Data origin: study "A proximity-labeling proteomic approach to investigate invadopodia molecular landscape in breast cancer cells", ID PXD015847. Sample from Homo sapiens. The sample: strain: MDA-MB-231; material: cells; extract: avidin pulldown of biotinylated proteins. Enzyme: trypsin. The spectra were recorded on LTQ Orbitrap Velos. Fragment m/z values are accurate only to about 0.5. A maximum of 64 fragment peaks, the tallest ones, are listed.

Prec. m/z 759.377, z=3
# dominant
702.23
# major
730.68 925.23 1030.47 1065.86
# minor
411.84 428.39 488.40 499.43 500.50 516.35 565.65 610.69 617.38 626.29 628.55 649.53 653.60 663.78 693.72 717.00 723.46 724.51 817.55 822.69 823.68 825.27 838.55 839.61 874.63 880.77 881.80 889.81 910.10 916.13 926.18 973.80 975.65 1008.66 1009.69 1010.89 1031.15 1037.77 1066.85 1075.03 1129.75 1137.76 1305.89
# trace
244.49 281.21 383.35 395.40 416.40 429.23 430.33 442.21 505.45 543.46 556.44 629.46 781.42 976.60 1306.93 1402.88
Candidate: [+57.0215]-KASGDKETPPAEGEGHEAPIAK 45% / K[+57.0215]ASGDKETPPAEGEGHEAPIAK 15% / KASGD[+57.0215]KETPPAEGEGHEAPIAK 10%
Same sequence; the site is what is uncertain.
Observed mass: 2275.109 Da
Ions assigned, assuming the first:
m/z 702.23: y14 2+
m/z 925.23: b18 2+
m/z 1065.86: b21 2+
m/z 1030.47: b20 2+
m/z 428.39: y4
m/z 874.63: b8
m/z 1008.66: y10
m/z 653.60: y13 2+
m/z 822.69: y8
m/z 889.81: b17 2+
m/z 1305.89: y13
m/z 499.43: y5
m/z 516.35: b5
m/z 628.55: y6
m/z 916.13: b18-H2O 2+
m/z 1010.89: y20 2+
m/z 488.40: a5
m/z 825.27: b16 2+
m/z 823.68: y8 M+1
m/z 973.80: b19 2+
m/z 663.78: b13 2+
m/z 1009.69: y10 M+1
m/z 411.84: y8 2+
m/z 1137.76: y11
m/z 429.23: y4 M+1
m/z 629.46: y6 M+1
m/z 1306.93: y13 M+1
m/z 383.35: b4-H2O or y7 2+
m/z 1402.88: y14